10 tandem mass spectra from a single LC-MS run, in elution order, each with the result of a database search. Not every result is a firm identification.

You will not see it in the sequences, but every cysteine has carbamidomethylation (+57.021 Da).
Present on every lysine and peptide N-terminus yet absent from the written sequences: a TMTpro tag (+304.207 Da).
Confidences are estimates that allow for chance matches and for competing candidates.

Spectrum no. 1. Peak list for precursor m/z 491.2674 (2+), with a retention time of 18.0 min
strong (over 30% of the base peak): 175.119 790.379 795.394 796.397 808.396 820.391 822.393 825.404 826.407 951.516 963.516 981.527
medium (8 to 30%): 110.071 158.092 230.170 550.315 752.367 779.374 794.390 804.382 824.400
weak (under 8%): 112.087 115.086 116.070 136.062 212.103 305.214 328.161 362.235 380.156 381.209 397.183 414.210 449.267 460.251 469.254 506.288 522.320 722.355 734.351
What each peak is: Imm-R-NH3 at 112.087, y1-NH3 at 158.092, y1 at 175.119, cleaved tag at 305.214, y3-NH3 at 328.161, b1 at 362.235, y4-H2O at 414.210, b2 at 449.267, a3 at 522.320, b3 at 550.315, precursor at 981.527
Likeliest peptide: GSTSS(-18.01)TR (speculative); GSTS(-18.01)STR (speculative); GSTSST(-18.01)R (speculative)
Same sequence; the site is what is uncertain.
Observed mass: 980.520 Da

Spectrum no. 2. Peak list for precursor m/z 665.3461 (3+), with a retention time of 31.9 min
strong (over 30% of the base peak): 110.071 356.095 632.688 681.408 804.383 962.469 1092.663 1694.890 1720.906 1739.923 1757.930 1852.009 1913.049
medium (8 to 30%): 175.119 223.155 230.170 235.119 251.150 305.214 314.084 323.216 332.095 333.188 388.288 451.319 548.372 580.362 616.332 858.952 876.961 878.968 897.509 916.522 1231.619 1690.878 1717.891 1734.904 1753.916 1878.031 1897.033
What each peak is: y1 at 175.119, cleaved tag at 305.214, y3 at 333.188, precursor-H3PO4+++ at 632.688, y8 at 804.383, b5-H3PO4 at 1092.663
Likeliest peptide: ANKTS(+79.97)PTSGEGTR (tentative)
Observed mass: 1993.016 Da

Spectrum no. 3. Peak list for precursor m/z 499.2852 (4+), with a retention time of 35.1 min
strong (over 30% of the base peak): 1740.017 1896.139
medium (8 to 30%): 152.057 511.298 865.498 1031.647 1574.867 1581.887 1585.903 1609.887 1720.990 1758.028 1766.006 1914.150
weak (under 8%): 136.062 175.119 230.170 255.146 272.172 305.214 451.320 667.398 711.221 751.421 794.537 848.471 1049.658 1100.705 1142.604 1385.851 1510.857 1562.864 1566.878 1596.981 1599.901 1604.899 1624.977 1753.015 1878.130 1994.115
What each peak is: y1 at 175.119, y2-NH3 at 255.146, y2 at 272.172, cleaved tag at 305.214, y5 at 511.298, y6 at 667.398, y7-NH3 at 751.421, b2 at 794.537, y8-NH3 at 848.471, y8 at 865.498, b5-H3PO4 at 1031.647, b8-H3PO4 at 1385.851, b9-H2O at 1562.864, b11-H3PO4 at 1624.977, precursor at 1994.115
Likeliest peptide: KGPAS(+79.97)PTRPAAPR (firm)
Bond coverage: 6 of 12; Protein: dynamin GTPase (Dnm1, A0A8I6AHJ0); Organism: Rattus norvegicus; Observed mass: 1993.112 Da; Order not shown by the fragments: K1-G2, P3-S5, P6-T7, P9-A11

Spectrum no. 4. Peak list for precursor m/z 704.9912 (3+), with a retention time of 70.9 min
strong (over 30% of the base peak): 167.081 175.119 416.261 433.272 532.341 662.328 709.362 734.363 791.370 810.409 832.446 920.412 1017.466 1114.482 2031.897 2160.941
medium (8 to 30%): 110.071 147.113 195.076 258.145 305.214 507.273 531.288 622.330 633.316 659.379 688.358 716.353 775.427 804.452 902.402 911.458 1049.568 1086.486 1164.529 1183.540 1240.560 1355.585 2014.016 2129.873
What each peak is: y1 at 175.119, cleaved tag at 305.214, y3 at 416.261, b1 at 433.272, y4 at 531.288, b2 at 532.341, y5 at 662.328, b4 at 775.427, y6 at 791.370, a5 at 804.452, b5 at 832.446, y7-H2O at 902.402, y7 at 920.412, y8 at 1017.466, y9-H3PO4 at 1086.486, y10-H3PO4 at 1183.540, y11-H3PO4 at 1240.560, y12-H3PO4 at 1355.585
Likeliest peptide: QVQN(+0.98)GPS(+79.97)PEEMDIQR (good)
Bond coverage: 11 of 14; Observed mass: 2111.952 Da; Order not shown by the fragments: Q3-N4, P6-S7, I13-Q14

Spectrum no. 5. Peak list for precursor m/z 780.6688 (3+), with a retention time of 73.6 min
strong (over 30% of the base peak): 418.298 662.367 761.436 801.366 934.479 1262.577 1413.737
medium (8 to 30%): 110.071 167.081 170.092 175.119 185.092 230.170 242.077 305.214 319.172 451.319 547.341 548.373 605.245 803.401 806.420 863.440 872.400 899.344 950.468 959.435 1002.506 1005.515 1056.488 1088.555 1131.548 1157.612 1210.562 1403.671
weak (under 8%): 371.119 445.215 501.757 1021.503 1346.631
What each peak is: PS-H2O internal at 167.081, y1 at 175.119, PS internal at 185.092, cleaved tag at 305.214, y3 at 319.172, b1 at 418.298, y5-H3PO4 at 445.215, b2 at 547.341, y6-H3PO4 at 605.245, y8-H3PO4 at 801.366, b5 at 806.420, b6 at 863.440, y9-H3PO4 at 872.400, y8 at 899.344, b7 at 934.479, y10-H3PO4 at 959.435, b8 at 1005.515, y11-H3PO4 at 1056.488, b9-H3PO4 at 1088.555
Likeliest peptide: IEGSN(+0.98)GAAT(+79.97)PSAPVCGS(+79.97)GSR (good)
Bond coverage: 9 of 19; Protein: SRC kinase signaling inhibitor 1 (Srcin1, Q9QXY2); Organism: Rattus norvegicus; Observed mass: 2338.985 Da; Order not shown by the fragments: G3-N5, T9-A12, P13-S17, G18-S19

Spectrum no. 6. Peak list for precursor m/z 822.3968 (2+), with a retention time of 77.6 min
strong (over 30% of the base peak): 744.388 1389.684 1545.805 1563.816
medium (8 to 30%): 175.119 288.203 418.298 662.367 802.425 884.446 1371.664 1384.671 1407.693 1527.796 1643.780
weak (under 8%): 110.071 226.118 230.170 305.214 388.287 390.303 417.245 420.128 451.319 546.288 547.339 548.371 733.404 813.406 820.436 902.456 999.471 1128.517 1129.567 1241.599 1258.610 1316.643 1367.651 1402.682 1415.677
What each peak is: y1 at 175.119, y2 at 288.203, cleaved tag at 305.214, a1 at 390.303, y3 at 417.245, b1 at 418.298, y4 at 546.288, b2 at 547.339, b3 at 662.367, b4 at 733.404, y6 at 744.388, b5-H3PO4 at 802.425, y8-H3PO4 at 884.446, y9-H3PO4 at 999.471, y10-H3PO4 at 1128.517, b8-H3PO4 at 1129.567, b9-H3PO4 at 1258.610, precursor at 1643.780
Likeliest peptide: IEDAS(+79.97)PTEELR (firm)
Bond coverage: 9 of 10; Observed mass: 1642.779 Da; Order not shown by the fragments: P6-T7

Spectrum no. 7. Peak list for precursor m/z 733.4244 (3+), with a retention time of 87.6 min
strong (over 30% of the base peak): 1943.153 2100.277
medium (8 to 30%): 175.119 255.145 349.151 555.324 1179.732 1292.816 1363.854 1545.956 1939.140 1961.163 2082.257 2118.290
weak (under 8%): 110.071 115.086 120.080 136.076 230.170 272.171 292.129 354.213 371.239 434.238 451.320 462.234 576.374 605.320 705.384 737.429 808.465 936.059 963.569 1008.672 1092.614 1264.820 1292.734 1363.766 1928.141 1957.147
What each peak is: y1 at 175.119, y3-NH3 at 354.213, y3 at 371.239, y5 at 555.324, y7-H3PO4 at 737.429, y8-H3PO4 at 808.465, b4 at 1008.672, y11-H3PO4 at 1092.614, b6 at 1179.732, a7 at 1264.820, y13-H3PO4 at 1292.734, b7 at 1292.816, y14-H3PO4 at 1363.766, b8 at 1363.854, b10-H3PO4 at 1545.956
Likeliest peptide: KASIGNIALS(+79.97)PSPVR (good); KASIGNIALS(+79.97)PSVPR (speculative)
Two adjacent residues could be the other way round.
Bond coverage: 7 of 14; Protein: SH3-containing GRB2-like protein 3-interacting protein 1 (Sgip1, P0DJJ3); Organism: Rattus norvegicus; Observed mass: 2197.251 Da; Order not shown by the fragments: K1-I4, G5-N6, L9-S10, P11-S12, P13-V14

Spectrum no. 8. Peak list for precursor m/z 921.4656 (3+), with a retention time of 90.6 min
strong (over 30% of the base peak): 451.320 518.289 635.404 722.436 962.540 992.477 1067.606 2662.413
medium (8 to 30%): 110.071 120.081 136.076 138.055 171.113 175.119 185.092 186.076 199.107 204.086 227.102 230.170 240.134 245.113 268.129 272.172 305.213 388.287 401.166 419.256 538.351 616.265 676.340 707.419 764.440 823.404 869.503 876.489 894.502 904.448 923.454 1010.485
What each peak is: Imm-F at 120.081, TP-CO internal at 171.113, SP internal at 185.092, TP internal at 199.107, cleaved tag at 305.213, PSES internal at 401.166, y1 at 451.320, b3-H3PO4 at 518.289, y2 at 538.351, b3 at 616.265, y3 at 635.404, y4 at 722.436, y5 at 869.503, b6 at 923.454, b7-H2O at 992.477, b7 at 1010.485, y7 at 1067.606
Likeliest peptide: GSS(+79.97)PPLSPSTPSESPTFSPSK (fair); GS(+79.97)SPPLSPSTPSESPTFSPSK (speculative)
Same sequence; the site is what is uncertain.
Protein: Protein bassoon (Bsn, O88778); Organism: Rattus norvegicus; Observed mass: 2761.375 Da

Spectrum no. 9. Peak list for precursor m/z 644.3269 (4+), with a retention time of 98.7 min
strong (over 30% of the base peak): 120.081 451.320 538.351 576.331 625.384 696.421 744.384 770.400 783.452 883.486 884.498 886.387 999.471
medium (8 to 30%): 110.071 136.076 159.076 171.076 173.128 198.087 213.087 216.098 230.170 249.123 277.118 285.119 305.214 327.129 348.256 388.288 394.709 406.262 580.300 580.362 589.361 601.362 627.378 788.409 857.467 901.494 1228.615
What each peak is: Imm-F at 120.081, SA internal at 159.076, SQ-H2O internal at 198.087, PD internal at 213.087, SQ internal at 216.098, FE-CO internal at 249.123, FE internal at 277.118, cleaved tag at 305.214, b1 at 406.262, y1 at 451.320, y2 at 538.351, b3-H3PO4 at 576.331, y3 at 625.384, y4 at 696.421, y5 at 783.452, y12++ at 788.409, y6 at 884.498, b5 at 886.387, b6-H3PO4 at 901.494, b6 at 999.471
Likeliest peptide: TTS(+79.97)PDLFESQSLTSASSK (good); TT(+79.97)SPDLFESQSLTSASSK (speculative)
Same sequence; the site is what is uncertain.
Bond coverage: 9 of 17; Protein: Epsin-2 (Epn2, Q9Z1Z3); Organism: Rattus norvegicus; Observed mass: 2573.278 Da; Order not shown by the fragments: T2-D5, F7-L12

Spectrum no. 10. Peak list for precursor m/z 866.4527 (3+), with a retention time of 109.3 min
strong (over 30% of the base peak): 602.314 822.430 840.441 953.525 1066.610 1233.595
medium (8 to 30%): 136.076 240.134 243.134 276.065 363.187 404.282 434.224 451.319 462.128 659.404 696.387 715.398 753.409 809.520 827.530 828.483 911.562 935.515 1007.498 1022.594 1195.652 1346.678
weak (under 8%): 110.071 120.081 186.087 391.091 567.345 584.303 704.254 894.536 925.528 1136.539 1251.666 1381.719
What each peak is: b4-H3PO4 at 659.404, y9 at 1007.498, y10 at 1136.539, y11 at 1233.595, b9 at 1251.666, y12 at 1346.678
Likeliest peptide: ALTS(+79.97)PVGQLLPEGTTTETEIR (fair); ALT(+79.97)SPVGQLLPEGTTTETEIR (speculative)
Same sequence; the site is what is uncertain.
Observed mass: 2596.336 Da

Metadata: This sample is of Rattus norvegicus origin. Sample conditions: material: hippocampus; time: young adult (8 weeks old at start); extract: phosphopeptide enrichment; tmt mix: ethanol gavage and water gavage rats; fraction: 3. Proteolytic enzyme: trypsin. Measured on Q Exactive HF.